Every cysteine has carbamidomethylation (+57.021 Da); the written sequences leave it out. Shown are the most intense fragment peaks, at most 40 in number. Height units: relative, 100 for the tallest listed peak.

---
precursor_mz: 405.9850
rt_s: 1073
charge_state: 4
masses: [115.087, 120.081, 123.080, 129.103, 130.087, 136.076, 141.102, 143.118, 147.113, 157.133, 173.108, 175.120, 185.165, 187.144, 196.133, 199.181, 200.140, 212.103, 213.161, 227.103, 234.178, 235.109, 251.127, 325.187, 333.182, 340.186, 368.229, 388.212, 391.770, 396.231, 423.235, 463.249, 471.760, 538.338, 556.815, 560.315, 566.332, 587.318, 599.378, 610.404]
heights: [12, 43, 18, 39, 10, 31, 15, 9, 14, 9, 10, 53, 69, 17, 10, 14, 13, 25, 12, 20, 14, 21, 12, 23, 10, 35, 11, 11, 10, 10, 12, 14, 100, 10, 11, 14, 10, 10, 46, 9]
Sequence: APNLLGLPERAGKER
Estimated probability: 99%
Molecular formula: C70H121N23O21 | Calculated monoisotopic mass: 1619.9107 Da | Precursor mass error: +0.1 ppm | Explained intensity: 36% | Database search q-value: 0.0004 | Observed mass: 1619.911 Da | Stretches of unproven order: A1-L5, E9-R10, A11-E14
Identified fragments:
141.10: a2
175.12: y1
325.19: internal PNL
340.19: internal LPE
423.24: y7++
463.25: y8-NH3++
471.76: y8++
538.34: a6
556.82: y10++
560.32: y5
566.33: b6

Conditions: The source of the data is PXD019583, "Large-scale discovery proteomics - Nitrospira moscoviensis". Source species: Nitrospira moscoviensis. Sample conditions: strain: M-1; genome: NZ_CP011801.1; material: cells; medium: NOB mineral salts medium with nitrite; setting: membrane bioreactor, steady state; extract: membrane protein fraction (DDM solubilised). Proteolysis: trypsin. Spectra from Q Exactive.